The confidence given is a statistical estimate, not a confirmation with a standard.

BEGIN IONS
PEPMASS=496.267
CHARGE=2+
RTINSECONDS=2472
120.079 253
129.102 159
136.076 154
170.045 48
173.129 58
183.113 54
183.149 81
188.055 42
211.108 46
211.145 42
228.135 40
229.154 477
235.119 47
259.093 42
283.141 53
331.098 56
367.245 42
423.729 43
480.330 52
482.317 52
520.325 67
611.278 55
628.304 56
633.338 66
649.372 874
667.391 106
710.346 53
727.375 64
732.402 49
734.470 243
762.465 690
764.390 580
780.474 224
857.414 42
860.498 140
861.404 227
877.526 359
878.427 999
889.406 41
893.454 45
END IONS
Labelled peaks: 520.33: y4, 649.37: y5, 764.39: y6, 878.43: y7, 228.14: b2, 628.30: b5, 727.38: b6, 861.40: y7-NH3, 211.11: b2-NH3, 611.28: b5-NH3, 710.35: b6-NH3, 857.41: b7-NH3, 120.08: immonium F
What it could be: {"INDERVFV": 0.99}
Molecular formula: C44H70N12O14; Calculated mass: 990.5134 Da; Intensity explained: 49%; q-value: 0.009; From protein: Dolichyl-diphosphooligosaccharide--protein glycosyltransferase subunit STT3B (STT3B, Q8TCJ2); Protein's organism: Homo sapiens; Neutral mass: 990.519 Da

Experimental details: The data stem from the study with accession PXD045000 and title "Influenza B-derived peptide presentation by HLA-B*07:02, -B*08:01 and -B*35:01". Species of origin: Homo sapiens. Conditions of this sample: strain: C1R.B*35:01; material: B-lymphoblastoid cells; genotype: transfected with HLA-B*35:01; treatment: uninfected; extract: HLA class I peptides immunopurified with W6/32 antibody; fraction: pool 7. The samples were not digested with a protease. Measurements were performed with Q Exactive as the instrument.